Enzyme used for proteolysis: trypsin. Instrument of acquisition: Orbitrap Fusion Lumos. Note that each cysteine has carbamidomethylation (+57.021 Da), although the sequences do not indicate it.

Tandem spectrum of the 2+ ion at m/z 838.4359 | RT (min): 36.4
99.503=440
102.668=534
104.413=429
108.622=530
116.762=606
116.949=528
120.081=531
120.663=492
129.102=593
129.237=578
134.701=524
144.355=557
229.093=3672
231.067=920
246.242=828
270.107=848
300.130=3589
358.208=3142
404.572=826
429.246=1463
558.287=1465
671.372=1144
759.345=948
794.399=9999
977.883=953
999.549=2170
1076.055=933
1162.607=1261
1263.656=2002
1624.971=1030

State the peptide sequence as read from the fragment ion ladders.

Neutral precursor mass: 1674.857 Da, from m/z 838.4359 at charge 2+.

y ladder from the C-terminus, baseline water + proton = 19.018:
y? 358.208: +339.190 = a stretch that the mass alone does not identify
y? 429.246: +71.038 = A
y? 558.287: +129.041 = E
y? 671.372: +113.085 = L/I
y? 999.549: +328.177 = a stretch that the mass alone does not identify
y? 1162.607: +163.058 = Y
y? 1263.656: +101.049 = T
Final y -> MH+: 412.21 = a stretch that the mass alone does not identify

b series (read from the N-terminus; start 1.007, a proton):
b2 229.093: +228.086 = a mass that would fit M + P, or N + N
b3 300.130: +71.037 = A

b 300.130 plus y 1263.656 differs from the neutral mass plus two protons by 113.09 = L/I

Together the steps give {228.086}ALTY{328.177}LEA{339.190}, with each open stretch written as its mass. L is written for L/I.

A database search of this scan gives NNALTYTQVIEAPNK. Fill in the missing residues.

228.086: NN, 228.086 by calculation
328.177: TQV, 328.175 by calculation
339.190: PNK, 339.191 by calculation
Its calculated mass is 1674.858 Da, and the precursor gives 1674.857.

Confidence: very high, 99%
Annotated peaks: 229.093 b2+, 300.130 b3+, 358.208 y3+, 999.549 y9+, 1263.656 y11+, 558.287 y5+, 429.246 y4+, 1162.607 y10+, 671.372 y6+, 129.102 y1-H2O+